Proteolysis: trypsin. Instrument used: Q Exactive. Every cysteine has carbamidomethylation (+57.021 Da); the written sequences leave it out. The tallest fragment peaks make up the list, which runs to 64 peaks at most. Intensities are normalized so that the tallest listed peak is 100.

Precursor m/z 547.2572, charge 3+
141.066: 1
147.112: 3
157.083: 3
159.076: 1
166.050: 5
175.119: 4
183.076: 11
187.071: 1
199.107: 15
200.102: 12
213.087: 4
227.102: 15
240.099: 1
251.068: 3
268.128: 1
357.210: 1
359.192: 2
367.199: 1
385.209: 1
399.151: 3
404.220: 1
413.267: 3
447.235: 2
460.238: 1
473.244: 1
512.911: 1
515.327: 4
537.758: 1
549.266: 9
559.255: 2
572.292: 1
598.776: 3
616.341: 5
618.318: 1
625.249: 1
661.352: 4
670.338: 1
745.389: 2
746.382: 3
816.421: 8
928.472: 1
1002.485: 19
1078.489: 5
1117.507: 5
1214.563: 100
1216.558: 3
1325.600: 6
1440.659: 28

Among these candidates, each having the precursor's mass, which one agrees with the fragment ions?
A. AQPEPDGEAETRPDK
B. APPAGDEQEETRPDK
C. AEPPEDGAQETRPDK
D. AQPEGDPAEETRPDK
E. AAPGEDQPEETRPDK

A fits best. Compare the matched b and y ions: 11 for A, 5 for B, 4 for C, 8 for D and 5 for E.

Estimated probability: 99%
What each peak is:
| m/z | ion |
|---|---|
| 147.112 | y1 |
| 159.076 | int. GE-CO |
| 183.076 | b2-NH3 |
| 187.071 | int. GE |
| 199.107 | int. PE-CO |
| 200.102 | b2 |
| 213.087 | int. PD |
| 227.102 | int. PE |
| 359.192 | y3 |
| 399.151 | int. EPDG |
| 559.255 | y10(2+) |
| 598.776 | y11-H2O(2+) |
| 616.341 | y5 |
| 625.249 | int. PEPDGE |
| 745.389 | y6 |
| 816.421 | y7 |
| 1002.485 | y9 |
| 1117.507 | y10 |
| 1214.563 | y11 |
| 1325.600 | y12-H2O |
| 1440.659 | y13 |